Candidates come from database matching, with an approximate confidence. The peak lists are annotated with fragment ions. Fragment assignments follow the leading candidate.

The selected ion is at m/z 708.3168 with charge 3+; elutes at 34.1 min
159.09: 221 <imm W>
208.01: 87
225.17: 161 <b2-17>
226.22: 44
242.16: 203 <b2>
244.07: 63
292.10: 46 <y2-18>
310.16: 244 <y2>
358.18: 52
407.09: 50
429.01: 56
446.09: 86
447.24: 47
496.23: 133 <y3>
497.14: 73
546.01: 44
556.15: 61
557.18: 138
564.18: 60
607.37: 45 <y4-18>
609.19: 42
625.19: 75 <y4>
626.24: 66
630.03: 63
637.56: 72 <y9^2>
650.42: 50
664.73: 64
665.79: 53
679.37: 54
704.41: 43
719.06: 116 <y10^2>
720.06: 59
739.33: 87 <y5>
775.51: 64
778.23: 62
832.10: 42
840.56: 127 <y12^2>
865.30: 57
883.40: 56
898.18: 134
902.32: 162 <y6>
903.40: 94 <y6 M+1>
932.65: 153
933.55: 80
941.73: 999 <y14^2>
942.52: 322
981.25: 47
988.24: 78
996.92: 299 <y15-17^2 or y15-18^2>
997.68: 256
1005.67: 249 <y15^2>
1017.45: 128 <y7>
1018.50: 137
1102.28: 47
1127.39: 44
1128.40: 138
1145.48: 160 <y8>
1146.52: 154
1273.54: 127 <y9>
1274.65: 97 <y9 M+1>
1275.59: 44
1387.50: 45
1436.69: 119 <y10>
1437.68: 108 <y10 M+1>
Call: IQSDNEYKQDYNEWYK (very high, 99%)
PTMs: none | Monoisotopic mass: 2121.9280 Da

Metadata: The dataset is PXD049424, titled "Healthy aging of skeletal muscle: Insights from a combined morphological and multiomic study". Sample species: Homo sapiens. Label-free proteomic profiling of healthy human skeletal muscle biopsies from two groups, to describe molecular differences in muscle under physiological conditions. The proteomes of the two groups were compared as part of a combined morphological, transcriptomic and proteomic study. Sample conditions: material: skeletal muscle biopsy; clinical group: healthy (no neuromuscular disorder); extract: whole tissue protein lysate, tryptic digest. Digestion protease: trypsin. The peptide ions were fragmented by HCD; the mass spectrometer was Orbitrap Fusion Lumos. Fragments were measured at unit resolution, so match them within 0.5 m/z.